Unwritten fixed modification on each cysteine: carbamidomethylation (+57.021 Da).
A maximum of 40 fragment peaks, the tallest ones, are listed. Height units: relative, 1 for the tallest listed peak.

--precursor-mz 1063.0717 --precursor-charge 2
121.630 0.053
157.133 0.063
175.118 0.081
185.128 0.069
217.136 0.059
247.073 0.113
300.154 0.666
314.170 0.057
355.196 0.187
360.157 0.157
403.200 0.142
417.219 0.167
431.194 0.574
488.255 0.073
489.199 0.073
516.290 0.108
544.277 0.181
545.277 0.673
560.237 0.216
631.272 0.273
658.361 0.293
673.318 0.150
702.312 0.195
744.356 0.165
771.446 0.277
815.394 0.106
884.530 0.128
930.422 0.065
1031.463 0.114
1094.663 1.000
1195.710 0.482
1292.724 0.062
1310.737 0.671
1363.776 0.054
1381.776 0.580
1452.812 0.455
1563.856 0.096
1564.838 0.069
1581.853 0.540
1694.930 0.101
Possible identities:
1) AIDMIEAADTPLLLIGAGANR, probability 99%
Modifications: none; Monoisotopic mass: 2124.1249 Da; Intensity explained: 87%; Cleavages seen: 16 of 20; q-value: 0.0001; Precursor neutral mass: 2124.129 Da; Stretches of unproven order: A1-I2, P11-L12, G18-N20
Interpreted peaks: 1094.66 (y11) | 545.28 (y6) | 1310.74 (y13) | 300.15 (b3) | 1381.78 (y14) | 431.19 (b4) | 1581.85 (y16) | 1195.71 (y12) | 1452.81 (y15) | 658.36 (y7) | 771.45 (y8) | 544.28 (b5) | 417.22 (y4) | 744.36 (b7) | 360.16 (internal IDM) | 673.32 (b6) | 403.20 (a4) | 884.53 (y9) | 1031.46 (b10) | 247.07 (internal DM) | 815.39 (b8) | 1694.93 (y17) | 175.12 (y1) | 489.20 (internal DMIE) | 488.26 (y5) | 1564.84 (y16-NH3) | 185.13 (b2) | 930.42 (b9) | 157.13 (a2) | 1292.72 (y13-H2O) | 314.17 (internal IEA)

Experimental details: Species of origin: Marchantia polymorpha. Sample conditions: run type: fraction series; material: thallus with rhizoids; pooled conditions: Tak-1, Tak-2, Mpfer-1, Mpmri-1; extract: strong cation exchange fractionation; fraction: SCX fraction 7. enzyme=trypsin. The instrument in this experiment was Q Exactive Plus; ions were fragmented by HCD.